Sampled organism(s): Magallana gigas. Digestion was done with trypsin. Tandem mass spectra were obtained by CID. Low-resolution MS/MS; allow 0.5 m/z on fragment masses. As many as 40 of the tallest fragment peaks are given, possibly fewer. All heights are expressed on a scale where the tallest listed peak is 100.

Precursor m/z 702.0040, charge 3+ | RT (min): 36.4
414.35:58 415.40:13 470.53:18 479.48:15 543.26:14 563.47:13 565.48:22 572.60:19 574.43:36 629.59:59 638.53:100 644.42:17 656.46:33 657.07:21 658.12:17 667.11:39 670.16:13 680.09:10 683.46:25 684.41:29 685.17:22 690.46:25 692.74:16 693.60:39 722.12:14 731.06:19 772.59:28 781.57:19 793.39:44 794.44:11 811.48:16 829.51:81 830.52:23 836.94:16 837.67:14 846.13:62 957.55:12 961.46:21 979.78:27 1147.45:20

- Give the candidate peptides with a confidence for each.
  {"KESAM[Oxidation]TEPAWQGAGTEPGLK": "99%"}

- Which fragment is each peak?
  414.35 (y4); 415.40 (y4 isotope); 479.48 (y10++); 543.26 (y5); 563.47 (y11-H2O++ or b5); 565.48 (b10-H2O++); 572.60 (y11++); 574.43 (b10++); 638.53 (b11++); 644.42 (y6); 656.46 (y13++); 667.11 (b12++); 683.46 (y7-H2O); 684.41 (y7-NH3); 693.60 (b13-H2O++); 731.06 (b14++); 772.59 (y8 or b15-H2O++); 781.57 (b15++); 793.39 (b7); 794.44 (b7 isotope); 811.48 (y9-H2O); 829.51 (y9); 830.52 (y9 isotope); 846.13 (b16++); 957.55 (y10); 961.46 (b9); 979.78 (b19++ or y19-H2O++); 1147.45 (b10)

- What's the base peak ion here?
  The peak at m/z 638.53 comes from b11++, that is, the first 11 residues (KESAMTEPAWQ), charge 2+.

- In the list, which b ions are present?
  b7, b9, b10, b11, b12, b14, b15 and b16.